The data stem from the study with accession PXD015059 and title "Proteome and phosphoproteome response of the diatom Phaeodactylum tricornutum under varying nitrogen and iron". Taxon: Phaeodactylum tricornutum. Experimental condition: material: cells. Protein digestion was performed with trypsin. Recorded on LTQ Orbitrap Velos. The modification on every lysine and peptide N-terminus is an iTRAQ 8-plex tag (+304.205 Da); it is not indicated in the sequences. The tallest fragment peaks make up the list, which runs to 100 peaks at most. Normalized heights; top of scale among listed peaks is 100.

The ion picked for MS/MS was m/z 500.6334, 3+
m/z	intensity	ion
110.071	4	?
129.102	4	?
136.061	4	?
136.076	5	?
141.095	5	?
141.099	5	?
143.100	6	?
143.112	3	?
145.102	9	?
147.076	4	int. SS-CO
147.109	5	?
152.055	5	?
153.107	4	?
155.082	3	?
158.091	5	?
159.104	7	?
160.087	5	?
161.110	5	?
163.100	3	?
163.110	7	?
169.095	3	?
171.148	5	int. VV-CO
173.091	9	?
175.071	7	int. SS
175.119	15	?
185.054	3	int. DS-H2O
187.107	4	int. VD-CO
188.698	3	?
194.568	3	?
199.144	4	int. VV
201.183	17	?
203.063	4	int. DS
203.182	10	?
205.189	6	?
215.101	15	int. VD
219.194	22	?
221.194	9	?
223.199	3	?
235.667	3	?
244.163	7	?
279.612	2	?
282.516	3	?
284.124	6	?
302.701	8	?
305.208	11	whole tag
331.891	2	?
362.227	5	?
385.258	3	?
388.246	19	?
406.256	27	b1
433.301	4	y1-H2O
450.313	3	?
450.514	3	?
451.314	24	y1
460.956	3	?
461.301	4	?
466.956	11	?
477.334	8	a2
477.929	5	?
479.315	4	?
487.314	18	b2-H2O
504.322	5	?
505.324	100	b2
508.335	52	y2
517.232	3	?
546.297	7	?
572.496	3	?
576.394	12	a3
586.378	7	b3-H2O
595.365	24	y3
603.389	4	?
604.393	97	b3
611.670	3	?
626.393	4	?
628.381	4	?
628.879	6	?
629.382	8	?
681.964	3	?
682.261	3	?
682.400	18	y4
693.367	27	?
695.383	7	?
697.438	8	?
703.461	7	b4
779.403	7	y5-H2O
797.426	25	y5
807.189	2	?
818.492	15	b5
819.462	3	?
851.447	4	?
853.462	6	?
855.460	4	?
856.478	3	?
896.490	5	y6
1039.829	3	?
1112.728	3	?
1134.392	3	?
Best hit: TVVVDSSGK [99%]
Mods: only the fixed ones | Mass error: -2.2 ppm | Share of listed intensity explained: 55% | Backbone bonds with an ion: 8 of 8 | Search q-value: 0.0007 | Protein match: Photosystem II extrinsic protein V (psbV, A0T0C6) | Organism: Phaeodactylum tricornutum | Order taken from the database: none